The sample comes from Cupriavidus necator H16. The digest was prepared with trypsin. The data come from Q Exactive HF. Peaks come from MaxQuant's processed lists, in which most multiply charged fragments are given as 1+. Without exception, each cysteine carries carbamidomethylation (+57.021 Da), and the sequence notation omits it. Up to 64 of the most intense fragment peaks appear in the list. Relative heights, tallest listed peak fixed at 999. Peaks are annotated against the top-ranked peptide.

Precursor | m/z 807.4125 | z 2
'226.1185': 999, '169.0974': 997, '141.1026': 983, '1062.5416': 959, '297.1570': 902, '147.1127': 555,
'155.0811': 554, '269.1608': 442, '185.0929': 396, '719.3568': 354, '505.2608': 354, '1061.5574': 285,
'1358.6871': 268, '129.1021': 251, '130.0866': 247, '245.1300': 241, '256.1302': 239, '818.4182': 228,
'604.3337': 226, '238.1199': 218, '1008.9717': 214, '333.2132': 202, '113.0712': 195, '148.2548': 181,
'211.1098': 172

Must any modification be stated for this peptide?
Yes - deamidation on N11.

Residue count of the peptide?
The peptide is 17 residues long.

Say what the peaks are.
147.1127 y_1 +K, 333.2132 y_3 +SV, 505.2608 y_5 +GD, 604.3337 y_6 +V, 719.3568 y_7 +N(deam), 818.4182 y_8 +V, 1062.5416 y_10 +PF, 1358.6871 y_14, 169.0974 b_2 +AP, 256.1302 b_3 +S, 129.1021 y_1-H2O, 130.0866 y_1-NH3, 238.1199 b_3-H2O, 141.1026 a_2, 155.0811 PG internal, 185.0929 PS internal, 226.1185 PGA internal, 245.1300 PF internal, 297.1570 PGAA internal

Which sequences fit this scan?
1) APSPGAAPFVN(deam)VGDSVK (99%)

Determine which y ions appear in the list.
y1, y3, y5, y6, y7, y8, y10 and y14.

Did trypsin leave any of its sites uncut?
No, none.

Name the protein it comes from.
Biotin carboxyl carrier protein of acetyl-CoA carboxylase (accB, Q0K6X5), residues 93 to 109.

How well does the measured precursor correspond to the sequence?
The m/z calculates to 807.4121, so the error is +0.5 ppm.